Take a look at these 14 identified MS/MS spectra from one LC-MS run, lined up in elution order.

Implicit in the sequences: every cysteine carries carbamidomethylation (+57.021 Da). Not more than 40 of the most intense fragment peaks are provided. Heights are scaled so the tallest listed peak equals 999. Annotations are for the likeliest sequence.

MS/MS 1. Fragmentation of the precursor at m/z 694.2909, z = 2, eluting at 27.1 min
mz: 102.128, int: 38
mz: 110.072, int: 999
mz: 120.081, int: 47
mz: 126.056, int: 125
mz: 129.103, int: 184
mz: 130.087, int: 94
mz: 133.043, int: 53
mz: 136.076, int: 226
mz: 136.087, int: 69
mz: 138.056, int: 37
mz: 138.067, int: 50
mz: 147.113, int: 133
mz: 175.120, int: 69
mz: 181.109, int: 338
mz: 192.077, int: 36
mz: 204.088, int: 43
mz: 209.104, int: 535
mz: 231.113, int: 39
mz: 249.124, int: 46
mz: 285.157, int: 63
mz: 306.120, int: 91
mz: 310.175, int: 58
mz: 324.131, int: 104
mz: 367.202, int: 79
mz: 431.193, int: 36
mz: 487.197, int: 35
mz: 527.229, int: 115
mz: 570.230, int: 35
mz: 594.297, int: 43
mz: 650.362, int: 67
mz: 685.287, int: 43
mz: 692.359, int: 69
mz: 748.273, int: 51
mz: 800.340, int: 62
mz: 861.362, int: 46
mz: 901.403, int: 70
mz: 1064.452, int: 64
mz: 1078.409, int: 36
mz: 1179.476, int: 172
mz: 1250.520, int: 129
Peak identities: y(1) +K = 147.113 | y(2) +Y = 310.175 | y(3) +G = 367.202 | y(4) +C = 527.229 | y(6) +CL = 800.340 | y(7) +T = 901.403 | y(8) +Y = 1064.452 | y(9) +D = 1179.476 | y(10) +A = 1250.520 | b(2) +HA = 209.104 | b(3) +D = 324.131 | b(4) +Y = 487.197 | b(6) +TC = 748.273 | b(7) +L = 861.362 | b(9) +CG = 1078.409 | y(1)-H2O = 129.103 | y(1)-NH3 = 130.087 | b(3)-H2O = 306.120 | b(5)-H2O = 570.230 | a(2) = 181.109 | precursor-H2O++ = 685.287 | immonium H = 110.072 | immonium C(cam) = 133.043 | immonium Y = 136.076
Peptide: HADYTCLCGYK
Match confidence: secure, 99%
Other possibilities: none close
Intensity explained: 81%

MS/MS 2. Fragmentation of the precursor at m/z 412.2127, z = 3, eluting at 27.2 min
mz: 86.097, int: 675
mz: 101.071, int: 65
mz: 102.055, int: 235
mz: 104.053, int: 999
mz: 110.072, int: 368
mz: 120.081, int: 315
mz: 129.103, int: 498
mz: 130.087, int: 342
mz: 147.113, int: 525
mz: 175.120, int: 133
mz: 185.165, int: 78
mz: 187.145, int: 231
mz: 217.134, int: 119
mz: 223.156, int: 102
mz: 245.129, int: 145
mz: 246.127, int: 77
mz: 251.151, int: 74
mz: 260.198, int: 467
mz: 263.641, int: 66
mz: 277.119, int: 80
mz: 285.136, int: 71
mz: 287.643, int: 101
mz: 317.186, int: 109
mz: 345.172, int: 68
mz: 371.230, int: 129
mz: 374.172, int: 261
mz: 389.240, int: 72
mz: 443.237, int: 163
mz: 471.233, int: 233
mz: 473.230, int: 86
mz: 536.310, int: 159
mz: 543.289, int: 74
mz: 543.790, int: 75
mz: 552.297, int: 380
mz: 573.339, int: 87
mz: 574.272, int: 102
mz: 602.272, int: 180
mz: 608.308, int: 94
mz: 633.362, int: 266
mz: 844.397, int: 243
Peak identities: y(1) +K = 147.113 | y(2) +L = 260.198 | y(3) +E = 389.240 | y(4) +F = 536.310 | y(5) +P = 633.362 | y(5)++ = 317.186 | y(9)++ = 552.297 | b(3) +MGR = 345.172 | b(4) +Q = 473.230 | b(5) +E = 602.272 | y(1)-H2O = 129.103 | y(1)-NH3 = 130.087 | y(3)-H2O = 371.230 | y(9)-H2O++ = 543.289 | internal-PF-CO = 217.134 | internal-PF = 245.129 | internal-FE = 277.119 | internal-EPF = 374.172 | internal-GRQE = 471.233 | immonium L/I = 86.097 | immonium Q = 101.071 | immonium E = 102.055 | immonium M = 104.053 | immonium F = 120.081 | y(9)-H2O++ isotope = 543.790
Peptide: MGRQEPFELK
Match confidence: secure, 99%
Other possibilities: none close
Intensity explained: 77%

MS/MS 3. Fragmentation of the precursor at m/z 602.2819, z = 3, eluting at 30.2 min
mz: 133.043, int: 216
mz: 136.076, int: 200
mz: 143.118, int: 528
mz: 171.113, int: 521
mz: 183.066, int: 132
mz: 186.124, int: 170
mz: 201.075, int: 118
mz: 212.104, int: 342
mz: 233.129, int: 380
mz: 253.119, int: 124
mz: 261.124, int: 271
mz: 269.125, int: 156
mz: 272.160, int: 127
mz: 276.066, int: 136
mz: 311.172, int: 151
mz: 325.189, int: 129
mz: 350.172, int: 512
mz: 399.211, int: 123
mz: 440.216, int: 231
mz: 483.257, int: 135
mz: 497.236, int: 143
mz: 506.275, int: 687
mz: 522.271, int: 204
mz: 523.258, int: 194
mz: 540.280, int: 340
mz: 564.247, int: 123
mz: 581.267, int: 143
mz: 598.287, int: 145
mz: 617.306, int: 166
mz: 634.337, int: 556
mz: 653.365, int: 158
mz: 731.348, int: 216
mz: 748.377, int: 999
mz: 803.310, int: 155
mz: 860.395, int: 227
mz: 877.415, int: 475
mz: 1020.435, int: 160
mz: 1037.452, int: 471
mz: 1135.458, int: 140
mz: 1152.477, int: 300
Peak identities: y(2) +YA = 253.119 | y(3) +P = 350.172 | y(4) +R = 506.275 | y(5) +Q = 634.337 | y(6) +N = 748.377 | y(7) +E = 877.415 | y(8) +C = 1037.452 | y(9) +D = 1152.477 | b(2) +VA = 171.113 | b(3) +T = 272.160 | b(6) +GPN = 540.280 | b(7) +L = 653.365 | y(5)-NH3 = 617.306 | y(6)-NH3 = 731.348 | y(7)-NH3 = 860.395 | y(9)-NH3 = 1135.458 | b(4)-H2O = 311.172 | b(6)-H2O = 522.271 | b(6)-NH3 = 523.258 | a(2) = 143.118 | internal-PN = 212.104 | internal-PY-CO = 233.129 | internal-PY = 261.124 | internal-GPN = 269.125 | internal-DC = 276.066 | internal-PNL = 325.189 | internal-NQR = 399.211 | internal-PNLD = 440.216 | immonium C(cam) = 133.043 | immonium Y = 136.076
Peptide: VATGPNLDCENQRPYA
Match confidence: secure, 99%
Other possibilities: none close
Intensity explained: 87%

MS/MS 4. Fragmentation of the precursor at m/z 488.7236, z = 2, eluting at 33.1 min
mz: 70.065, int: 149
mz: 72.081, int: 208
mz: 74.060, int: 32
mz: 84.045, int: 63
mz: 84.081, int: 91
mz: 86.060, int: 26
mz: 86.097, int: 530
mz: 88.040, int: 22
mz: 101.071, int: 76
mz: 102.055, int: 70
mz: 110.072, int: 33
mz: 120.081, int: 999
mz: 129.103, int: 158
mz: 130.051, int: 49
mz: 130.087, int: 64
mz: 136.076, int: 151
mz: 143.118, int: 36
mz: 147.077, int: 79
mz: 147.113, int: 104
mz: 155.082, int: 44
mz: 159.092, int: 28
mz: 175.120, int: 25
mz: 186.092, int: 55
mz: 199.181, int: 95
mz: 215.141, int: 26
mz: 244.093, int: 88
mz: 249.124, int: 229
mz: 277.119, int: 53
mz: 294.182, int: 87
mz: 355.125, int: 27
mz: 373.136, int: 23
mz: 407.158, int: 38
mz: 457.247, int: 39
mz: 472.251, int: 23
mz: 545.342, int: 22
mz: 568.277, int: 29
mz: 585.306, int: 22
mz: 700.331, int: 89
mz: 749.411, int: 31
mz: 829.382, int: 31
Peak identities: y(1) +K = 147.113 | y(2) +F = 294.182 | y(3) +Y = 457.247 | y(4) +Q = 585.306 | y(5) +D = 700.331 | y(6) +E = 829.382 | b(2) +FE = 277.119 | y(1)-H2O = 129.103 | y(1)-NH3 = 130.087 | y(4)-NH3 = 568.277 | a(2) = 249.124 | internal-DQ = 244.093 | internal-EDQ-H2O = 355.125 | internal-EDQ = 373.136 | internal-DQY = 407.158 | immonium E-H2O = 84.045 | immonium K-NH3 = 84.081 | immonium D = 88.040 | immonium Q = 101.071 | immonium E = 102.055 | immonium F = 120.081 | immonium Y = 136.076
Peptide: FEDQYFK
Match confidence: secure, 99%
Other possibilities: none close
Intensity explained: 63%

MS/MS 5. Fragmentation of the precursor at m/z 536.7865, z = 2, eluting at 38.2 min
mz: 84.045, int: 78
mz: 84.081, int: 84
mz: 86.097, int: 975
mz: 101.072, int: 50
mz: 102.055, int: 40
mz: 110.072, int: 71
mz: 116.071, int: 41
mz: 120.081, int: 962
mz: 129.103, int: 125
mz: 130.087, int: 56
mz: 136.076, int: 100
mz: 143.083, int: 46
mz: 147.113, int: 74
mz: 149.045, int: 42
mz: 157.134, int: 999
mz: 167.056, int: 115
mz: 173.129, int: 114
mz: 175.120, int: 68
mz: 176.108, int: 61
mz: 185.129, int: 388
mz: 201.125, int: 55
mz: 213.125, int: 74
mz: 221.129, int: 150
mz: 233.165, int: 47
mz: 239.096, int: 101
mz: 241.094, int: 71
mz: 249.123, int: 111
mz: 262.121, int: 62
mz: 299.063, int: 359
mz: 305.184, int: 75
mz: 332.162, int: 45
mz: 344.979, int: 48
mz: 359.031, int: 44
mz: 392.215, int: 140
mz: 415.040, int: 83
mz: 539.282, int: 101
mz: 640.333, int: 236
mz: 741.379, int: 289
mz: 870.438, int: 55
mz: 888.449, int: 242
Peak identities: y(1) +K = 147.113 | y(3) +GT = 305.184 | y(4) +S = 392.215 | y(5) +F = 539.282 | y(6) +T = 640.333 | y(7) +T = 741.379 | y(8) +F = 888.449 | b(2) +AL = 185.129 | y(1)-H2O = 129.103 | y(1)-NH3 = 130.087 | y(8)-H2O = 870.438 | a(2) = 157.134 | internal-FT-CO = 221.129 | internal-FT = 249.123 | immonium K-NH3 = 84.081 | immonium L/I = 86.097 | immonium F = 120.081
Peptide: ALFTTFSGTK
Match confidence: secure, 99%
Other possibilities: none close
Intensity explained: 74%

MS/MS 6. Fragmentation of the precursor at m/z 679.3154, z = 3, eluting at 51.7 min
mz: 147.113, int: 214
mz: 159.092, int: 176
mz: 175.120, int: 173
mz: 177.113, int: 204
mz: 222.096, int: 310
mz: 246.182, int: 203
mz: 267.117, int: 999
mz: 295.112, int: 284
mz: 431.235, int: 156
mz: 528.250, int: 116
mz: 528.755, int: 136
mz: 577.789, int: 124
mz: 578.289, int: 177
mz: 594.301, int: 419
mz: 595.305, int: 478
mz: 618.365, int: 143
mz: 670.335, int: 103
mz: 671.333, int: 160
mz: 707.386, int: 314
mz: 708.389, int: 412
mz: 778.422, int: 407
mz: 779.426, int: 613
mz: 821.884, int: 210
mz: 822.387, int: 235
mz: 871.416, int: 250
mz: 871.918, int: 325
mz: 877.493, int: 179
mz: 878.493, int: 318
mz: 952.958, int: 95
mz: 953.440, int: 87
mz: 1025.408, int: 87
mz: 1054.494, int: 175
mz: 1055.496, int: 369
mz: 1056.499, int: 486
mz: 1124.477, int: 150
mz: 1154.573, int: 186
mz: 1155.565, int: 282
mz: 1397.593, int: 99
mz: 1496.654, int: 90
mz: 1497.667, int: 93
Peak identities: y(1) +K = 147.113 | y(2) +V = 246.182 | y(5) +WSV = 618.365 | y(13)++ = 821.884 | y(14)++ +V = 871.416 | y(15)++ +Y = 952.958 | b(2) +MY = 295.112 | a(2) = 267.117 | immonium W = 159.092 | y(13)++ isotope = 822.387 | y(14)++ isotope = 871.918
Peptide: MYVTMDRYENDWSVVK
Match confidence: probable, 90%
Other possibilities: none close
Intensity explained: 31%

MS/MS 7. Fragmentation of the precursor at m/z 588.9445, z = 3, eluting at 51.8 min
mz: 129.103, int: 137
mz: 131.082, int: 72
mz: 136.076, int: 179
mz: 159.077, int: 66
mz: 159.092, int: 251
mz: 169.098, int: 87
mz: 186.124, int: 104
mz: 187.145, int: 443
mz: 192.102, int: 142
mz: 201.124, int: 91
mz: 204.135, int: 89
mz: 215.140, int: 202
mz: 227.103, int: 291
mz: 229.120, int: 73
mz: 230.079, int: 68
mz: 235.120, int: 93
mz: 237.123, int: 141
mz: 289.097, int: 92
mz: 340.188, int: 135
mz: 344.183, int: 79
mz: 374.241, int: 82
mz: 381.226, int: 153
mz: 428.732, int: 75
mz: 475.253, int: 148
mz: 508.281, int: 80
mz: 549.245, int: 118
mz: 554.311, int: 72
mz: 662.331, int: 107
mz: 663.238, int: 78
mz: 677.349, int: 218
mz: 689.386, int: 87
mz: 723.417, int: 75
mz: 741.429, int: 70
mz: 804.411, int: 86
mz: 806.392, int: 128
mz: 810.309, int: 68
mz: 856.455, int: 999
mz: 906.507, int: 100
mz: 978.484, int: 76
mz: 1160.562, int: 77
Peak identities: y(7) = 856.455 | y(7)++ = 428.732 | b(2) +SA = 159.077 | b(6) = 663.238 | b(7) +F = 810.309 | a(2) = 131.082 | internal-PLRLNE = 723.417
Peptide: SASECQFVPLRLNED
Match confidence: probable, 90%
Other possibilities: none close
Intensity explained: 25%; From protein: DUF3757 domain-containing protein (PSPTO_5633, Q88BW6); Residues: 143-157
Probable second peptide in the scan: YTPEIPAWESSEGLGK (3+, m/z 588.62): y(2) = 204.135 | y(4) = 374.241 | y(7) = 677.349 | y(8) = 806.392 | y(11) = 1160.562

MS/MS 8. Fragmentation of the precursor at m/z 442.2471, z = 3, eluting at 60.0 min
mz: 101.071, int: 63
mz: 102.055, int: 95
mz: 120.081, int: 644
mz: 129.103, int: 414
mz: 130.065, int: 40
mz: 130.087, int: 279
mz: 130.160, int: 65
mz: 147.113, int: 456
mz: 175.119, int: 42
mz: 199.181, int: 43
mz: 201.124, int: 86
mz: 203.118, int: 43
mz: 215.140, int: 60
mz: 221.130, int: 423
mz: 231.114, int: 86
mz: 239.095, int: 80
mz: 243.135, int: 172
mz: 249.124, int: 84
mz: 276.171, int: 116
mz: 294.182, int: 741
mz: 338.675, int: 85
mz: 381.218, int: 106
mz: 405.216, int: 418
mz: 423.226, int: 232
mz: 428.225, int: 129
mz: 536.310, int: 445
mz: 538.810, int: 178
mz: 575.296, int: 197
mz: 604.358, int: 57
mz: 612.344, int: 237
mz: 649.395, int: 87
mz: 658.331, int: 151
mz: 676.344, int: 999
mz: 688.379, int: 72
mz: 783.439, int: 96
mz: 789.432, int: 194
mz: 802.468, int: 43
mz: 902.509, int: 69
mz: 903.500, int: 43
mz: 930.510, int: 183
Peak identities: y(1) +K = 147.113 | y(2) +F = 294.182 | y(3) +E = 423.226 | y(4) +L = 536.310 | y(5) +I = 649.395 | y(9)++ = 538.810 | y(10)++ +F = 612.344 | b(2) +TF = 249.124 | b(3)++ +R = 203.118 | b(6) +VGD = 676.344 | b(6)++ = 338.675 | b(7) +I = 789.432 | b(8) +L = 902.509 | y(1)-H2O = 129.103 | y(1)-NH3 = 130.087 | y(2)-H2O = 276.171 | y(3)-H2O = 405.216 | b(2)-H2O = 231.114 | b(6)-H2O = 658.331 | a(2) = 221.130 | internal-LE-CO = 215.140 | internal-LE = 243.135 | internal-RVGD = 428.225 | immonium E = 102.055 | immonium F = 120.081
Peptide: TFRVGDILEFK
Match confidence: secure, 99%
Other possibilities: none close
Intensity explained: 85%

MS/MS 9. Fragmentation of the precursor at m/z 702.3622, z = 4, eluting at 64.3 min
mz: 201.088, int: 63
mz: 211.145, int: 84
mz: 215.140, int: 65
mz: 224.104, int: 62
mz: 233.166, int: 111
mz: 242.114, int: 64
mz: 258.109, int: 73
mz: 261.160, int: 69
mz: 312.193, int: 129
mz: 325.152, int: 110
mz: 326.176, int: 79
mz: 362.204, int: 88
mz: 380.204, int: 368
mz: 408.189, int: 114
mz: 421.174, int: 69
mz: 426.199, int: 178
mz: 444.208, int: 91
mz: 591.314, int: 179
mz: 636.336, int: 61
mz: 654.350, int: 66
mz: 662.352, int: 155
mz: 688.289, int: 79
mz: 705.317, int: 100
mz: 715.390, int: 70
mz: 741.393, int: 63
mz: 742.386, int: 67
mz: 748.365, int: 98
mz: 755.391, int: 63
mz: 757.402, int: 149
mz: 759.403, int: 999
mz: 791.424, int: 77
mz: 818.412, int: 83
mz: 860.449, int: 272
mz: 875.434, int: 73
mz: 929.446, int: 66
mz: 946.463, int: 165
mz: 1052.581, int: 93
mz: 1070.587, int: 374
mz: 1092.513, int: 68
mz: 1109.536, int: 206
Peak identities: y(3) +SQK = 362.204 | y(5) +TQ = 591.314 | y(6) +A = 662.352 | y(7) +P = 759.403 | y(7)++ = 380.204 | y(8) +T = 860.449 | y(10) +PL = 1070.587 | y(15)++ = 757.402 | b(3) +AGE = 258.109 | b(4) +Y = 421.174 | b(7) +VNA = 705.317 | b(8) +I = 818.412 | b(9) +G = 875.434 | b(10) +A = 946.463 | b(11) +Y = 1109.536 | y(7)-H2O = 741.393 | y(7)-NH3 = 742.386 | y(10)-H2O = 1052.581 | b(7)-NH3 = 688.289 | b(10)-NH3 = 929.446 | b(11)-NH3 = 1092.513 | internal-PL = 211.145 | internal-LT = 215.140 | internal-PSG-H2O = 224.104 | internal-PSG = 242.114 | internal-TPL = 312.193 | internal-PSGTT = 444.208
Peptide: AGEYVNAIGAYLAPSGTTPLTPATQSQK
Match confidence: secure, 99%
Other possibilities: none close
Intensity explained: 79%

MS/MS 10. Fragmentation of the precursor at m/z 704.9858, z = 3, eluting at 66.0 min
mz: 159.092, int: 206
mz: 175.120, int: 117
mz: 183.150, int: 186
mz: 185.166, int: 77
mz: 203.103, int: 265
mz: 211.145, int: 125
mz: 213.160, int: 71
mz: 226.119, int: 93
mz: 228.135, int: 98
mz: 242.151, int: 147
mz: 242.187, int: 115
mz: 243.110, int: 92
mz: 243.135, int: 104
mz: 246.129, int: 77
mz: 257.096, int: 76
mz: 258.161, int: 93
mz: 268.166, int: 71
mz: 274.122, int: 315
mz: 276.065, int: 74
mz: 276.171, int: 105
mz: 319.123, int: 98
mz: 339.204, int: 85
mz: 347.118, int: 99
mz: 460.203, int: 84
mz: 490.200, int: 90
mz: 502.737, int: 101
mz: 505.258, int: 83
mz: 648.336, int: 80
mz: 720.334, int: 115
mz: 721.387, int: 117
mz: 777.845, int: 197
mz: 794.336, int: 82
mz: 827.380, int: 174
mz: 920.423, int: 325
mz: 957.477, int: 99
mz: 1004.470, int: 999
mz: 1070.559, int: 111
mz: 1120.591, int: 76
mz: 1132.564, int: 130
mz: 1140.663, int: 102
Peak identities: y(1) +R = 175.120 | y(4) +AVC = 505.258 | y(6) +CE = 794.336 | y(8) +PL = 1004.470 | y(8)++ = 502.737 | y(9) +K = 1132.564 | y(11)++ +CF = 720.334 | y(12)++ +D = 777.845 | y(13)++ +V = 827.380 | y(14)++ +W = 920.423 | b(2) +IC = 274.122 | b(3) +W = 460.203 | a(2) = 246.129 | internal-PL-CO = 183.150 | internal-PL = 211.145 | internal-DC = 276.065 | internal-FK = 276.171 | internal-CW-CO = 319.123 | internal-CW = 347.118 | immonium W = 159.092
Peptide: ICWVDCFKPLCEAVCR
Match confidence: secure, 99%
Other possibilities: none close
Intensity explained: 64%

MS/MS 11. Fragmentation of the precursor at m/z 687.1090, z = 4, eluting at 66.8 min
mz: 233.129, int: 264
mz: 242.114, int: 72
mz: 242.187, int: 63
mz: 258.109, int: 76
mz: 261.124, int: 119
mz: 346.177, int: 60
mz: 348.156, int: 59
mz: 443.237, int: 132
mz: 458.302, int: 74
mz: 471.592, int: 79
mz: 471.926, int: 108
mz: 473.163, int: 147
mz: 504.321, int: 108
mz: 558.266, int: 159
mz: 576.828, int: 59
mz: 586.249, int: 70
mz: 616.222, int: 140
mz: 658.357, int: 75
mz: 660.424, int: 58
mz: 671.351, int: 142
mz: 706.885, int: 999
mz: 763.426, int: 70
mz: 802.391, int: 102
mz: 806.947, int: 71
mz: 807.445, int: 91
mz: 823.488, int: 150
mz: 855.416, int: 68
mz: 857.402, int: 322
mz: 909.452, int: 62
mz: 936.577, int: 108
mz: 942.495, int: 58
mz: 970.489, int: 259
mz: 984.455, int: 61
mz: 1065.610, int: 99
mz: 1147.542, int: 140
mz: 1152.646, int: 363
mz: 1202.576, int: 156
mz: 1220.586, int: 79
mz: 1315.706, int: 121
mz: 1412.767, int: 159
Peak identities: y(4) = 504.321 | y(5) +R = 660.424 | y(6) +Y = 823.488 | y(7) +I = 936.577 | y(8) +E = 1065.610 | y(9) +S = 1152.646 | y(9)++ = 576.828 | y(10) +Y = 1315.706 | y(10)++ = 658.357 | y(11) +P = 1412.767 | y(11)++ = 706.885 | y(11)+++ = 471.592 | y(12)++ +I = 763.426 | y(13)++ +S = 806.947 | b(2) +KL = 242.187 | b(8) = 857.402 | b(9) +L = 970.489 | b(11) +YS = 1220.586 | b(11)-H2O = 1202.576 | a(9) = 942.495 | internal-PY-CO = 233.129 | internal-PY = 261.124 | internal-PYS = 348.156 | internal-PDSNSD = 616.222 | y(11)+++ isotope = 471.926 | y(13)++ isotope = 807.445
Peptide: KLPDSNSDLYSIPYSEIYRPFLK
Match confidence: secure, 99%
Other possibilities: none close
Intensity explained: 76%

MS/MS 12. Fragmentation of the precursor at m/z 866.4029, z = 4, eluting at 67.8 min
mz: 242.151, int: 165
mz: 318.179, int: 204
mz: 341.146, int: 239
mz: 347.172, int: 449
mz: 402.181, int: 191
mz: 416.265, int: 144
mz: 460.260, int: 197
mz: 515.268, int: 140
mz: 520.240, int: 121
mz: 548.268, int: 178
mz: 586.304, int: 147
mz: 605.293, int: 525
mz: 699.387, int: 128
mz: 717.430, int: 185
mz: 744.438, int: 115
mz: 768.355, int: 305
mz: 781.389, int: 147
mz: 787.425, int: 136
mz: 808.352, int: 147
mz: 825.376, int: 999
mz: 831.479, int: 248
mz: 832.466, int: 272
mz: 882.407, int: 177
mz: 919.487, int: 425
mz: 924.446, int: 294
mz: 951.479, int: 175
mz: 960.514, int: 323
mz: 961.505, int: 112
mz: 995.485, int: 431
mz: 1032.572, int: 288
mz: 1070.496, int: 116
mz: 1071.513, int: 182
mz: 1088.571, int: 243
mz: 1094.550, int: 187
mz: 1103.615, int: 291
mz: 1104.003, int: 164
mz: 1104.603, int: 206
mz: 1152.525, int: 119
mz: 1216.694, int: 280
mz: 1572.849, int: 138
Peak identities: y(3) +NGK = 318.179 | y(5) +TE = 548.268 | y(6) +G = 605.293 | y(7) +Y = 768.355 | y(9) +VG = 924.446 | y(11) +VA = 1094.550 | y(19)++ = 951.479 | b(3) +AFQ = 347.172 | b(4) +L = 460.260 | b(7) +YDS = 825.376 | b(8) +G = 882.407 | b(9) +I = 995.485 | y(23)-NH3++ = 1152.525 | b(7)-NH3 = 808.352 | internal-QL = 242.151 | internal-QLYD = 520.240
Peptide: AFQLYDSGIFDGSCGTQLDHGVVAVGYGTENGK
Match confidence: probable, 90%
Other possibilities: none close
Intensity explained: 49%
Probable second peptide in the scan: ICAGILAISDGLLTTGR (2+, m/z 865.98): b(4) = 402.181 | b(5) = 515.268 | b(7) = 699.387 | y(7) = 717.430 | y(9) = 919.487 | y(10) = 1032.572 | y(11) = 1103.615 | y(12) = 1216.694

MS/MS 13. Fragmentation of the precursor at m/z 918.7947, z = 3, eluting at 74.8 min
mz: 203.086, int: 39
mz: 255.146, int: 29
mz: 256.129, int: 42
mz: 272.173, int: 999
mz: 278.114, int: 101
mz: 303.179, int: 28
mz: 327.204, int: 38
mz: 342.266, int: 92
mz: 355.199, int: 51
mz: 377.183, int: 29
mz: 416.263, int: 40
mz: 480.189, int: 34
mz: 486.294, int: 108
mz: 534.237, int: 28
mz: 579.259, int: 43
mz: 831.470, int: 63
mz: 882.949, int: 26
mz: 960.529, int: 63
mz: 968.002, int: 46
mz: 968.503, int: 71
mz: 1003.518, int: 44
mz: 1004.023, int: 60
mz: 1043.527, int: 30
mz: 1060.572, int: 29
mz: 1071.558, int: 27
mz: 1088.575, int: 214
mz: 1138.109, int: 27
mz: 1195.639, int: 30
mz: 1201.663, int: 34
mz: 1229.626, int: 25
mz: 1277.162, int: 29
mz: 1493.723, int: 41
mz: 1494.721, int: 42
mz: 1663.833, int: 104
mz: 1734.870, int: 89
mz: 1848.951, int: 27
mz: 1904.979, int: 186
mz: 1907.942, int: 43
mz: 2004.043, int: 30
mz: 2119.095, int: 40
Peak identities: y(2) +PR = 272.173 | y(13) = 1663.833 | y(14)++ +T = 882.949 | y(16)++ +GL = 968.002 | y(17)++ +A = 1003.518 | y(18) +L = 2119.095 | y(19)++ +G = 1088.575 | y(20)++ +V = 1138.109 | b(2) +AM = 203.086 | b(4) +YN = 480.189 | b(5) +V = 579.259 | y(2)-NH3 = 255.146 | internal-YN = 278.114 | internal-VNI = 327.204 | internal-YNV = 377.183 | internal-YWSP = 534.237 | y(16)++ isotope = 968.503 | y(17)++ isotope = 1004.023
Peptide: AMYNVGLAGLTYWSPNVNIFRDPR
Match confidence: probable, 90%
Other possibilities: none close
Intensity explained: 63%

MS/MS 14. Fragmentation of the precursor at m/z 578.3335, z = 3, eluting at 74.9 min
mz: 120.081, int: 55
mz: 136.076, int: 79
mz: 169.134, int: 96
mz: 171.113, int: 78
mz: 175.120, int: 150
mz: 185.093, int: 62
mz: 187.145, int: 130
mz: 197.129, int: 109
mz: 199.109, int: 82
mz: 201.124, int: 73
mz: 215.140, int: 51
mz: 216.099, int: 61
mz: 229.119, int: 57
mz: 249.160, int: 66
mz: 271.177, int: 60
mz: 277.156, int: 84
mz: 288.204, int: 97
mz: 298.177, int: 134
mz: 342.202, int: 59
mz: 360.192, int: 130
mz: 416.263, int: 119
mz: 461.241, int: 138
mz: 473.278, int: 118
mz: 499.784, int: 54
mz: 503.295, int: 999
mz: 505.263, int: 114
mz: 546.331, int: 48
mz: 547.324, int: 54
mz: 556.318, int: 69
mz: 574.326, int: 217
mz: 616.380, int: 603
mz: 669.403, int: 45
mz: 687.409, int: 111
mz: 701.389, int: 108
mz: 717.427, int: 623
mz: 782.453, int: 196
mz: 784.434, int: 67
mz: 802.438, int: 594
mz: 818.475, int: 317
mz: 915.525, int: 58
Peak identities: y(1) +R = 175.120 | y(2) +L = 288.204 | y(3) +Q = 416.263 | y(4) +S = 503.295 | y(5) +L = 616.380 | y(6) +T = 717.427 | y(7) +T = 818.475 | b(2) +TP = 199.109 | b(3) +V = 298.177 | b(4) +Y = 461.241 | b(5) +L = 574.326 | b(6) +L = 687.409 | b(7) +D = 802.438 | b(8) +I = 915.525 | y(2)-NH3 = 271.177 | b(5)-H2O = 556.318 | b(6)-H2O = 669.403 | b(7)-H2O = 784.434 | a(2) = 171.113 | a(5) = 546.331 | internal-PV-CO = 169.134 | internal-IT-CO = 187.145 | internal-PV = 197.129 | internal-LS = 201.124 | internal-IT = 215.140 | internal-SQ = 216.099 | internal-LD = 229.119 | internal-YL-CO = 249.160 | internal-YL = 277.156 | internal-LLD = 342.202 | internal-PVY = 360.192 | internal-PVYL = 473.278 | internal-PVYLLD = 701.389 | immonium Y = 136.076
Peptide: TPVYLLDITTLSQLR
Match confidence: secure, 99%
Other possibilities: none close
Intensity explained: 92%

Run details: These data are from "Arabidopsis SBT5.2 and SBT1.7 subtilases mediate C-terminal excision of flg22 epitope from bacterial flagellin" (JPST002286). Sample conditions: organism: Arabidopsis thaliana; strain: Columbia; material: submerged culture medium; genotype: wild type; medium: B5 liquid medium with 1% sucrose; extract: Lys-C/trypsin digest. Digestion protease: trypsin. Spectra were acquired by HCD fragmentation; the instrument was Q Exactive.